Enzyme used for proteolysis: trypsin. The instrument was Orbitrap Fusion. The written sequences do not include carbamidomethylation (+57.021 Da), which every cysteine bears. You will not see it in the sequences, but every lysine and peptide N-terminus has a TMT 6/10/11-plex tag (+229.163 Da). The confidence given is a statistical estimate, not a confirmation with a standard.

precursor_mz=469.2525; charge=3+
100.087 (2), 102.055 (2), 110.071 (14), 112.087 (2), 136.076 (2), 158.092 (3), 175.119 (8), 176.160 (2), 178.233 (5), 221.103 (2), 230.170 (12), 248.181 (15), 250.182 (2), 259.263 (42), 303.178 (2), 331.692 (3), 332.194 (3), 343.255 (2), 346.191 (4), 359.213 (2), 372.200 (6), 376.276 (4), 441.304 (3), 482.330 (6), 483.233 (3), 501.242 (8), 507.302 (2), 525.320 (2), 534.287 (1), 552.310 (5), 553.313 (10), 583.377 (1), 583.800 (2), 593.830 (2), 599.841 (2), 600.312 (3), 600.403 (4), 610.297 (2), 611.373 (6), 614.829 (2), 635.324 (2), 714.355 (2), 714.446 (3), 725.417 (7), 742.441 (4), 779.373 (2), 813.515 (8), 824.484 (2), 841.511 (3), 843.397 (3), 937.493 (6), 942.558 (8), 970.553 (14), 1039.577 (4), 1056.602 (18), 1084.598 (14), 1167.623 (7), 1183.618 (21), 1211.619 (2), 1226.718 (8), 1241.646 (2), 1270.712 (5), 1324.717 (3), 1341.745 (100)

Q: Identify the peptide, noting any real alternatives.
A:
  IRENVENM[Oxidation]R | 99%

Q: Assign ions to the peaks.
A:
  175.12 y1
  343.26 b1
  250.18 b2²⁺
  742.44 b4
  841.51 b5
  970.55 b6
  1084.60 b7
  158.09 y1-NH3
  372.20 y3-CH4SO
  501.24 y4-CH4SO
  600.31 y5-CH4SO
  714.36 y6-CH4SO
  843.40 y7-CH4SO
  482.33 b2-NH3
  611.37 b3-NH3
  725.42 b4-NH3
  824.48 b5-NH3
  534.29 b7-NH3²⁺
  600.40 a3
  714.45 a4
  813.52 a5
  942.56 a6
  1056.60 a7
  102.06 imm. E
  112.09 imm. R-NH3
  230.17 tag ion

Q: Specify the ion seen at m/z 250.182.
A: m/z 250.182 is assigned as b2²⁺, that is, the first 2 residues (IR), charge 2+.

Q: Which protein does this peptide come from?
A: Chorismate synthase (aroC, P31104), residues 376 to 384.

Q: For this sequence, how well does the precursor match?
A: m/z calculated: 469.2522. Resulting error: +0.7 ppm.

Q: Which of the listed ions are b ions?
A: b1, b2, b4, b5, b6 and b7.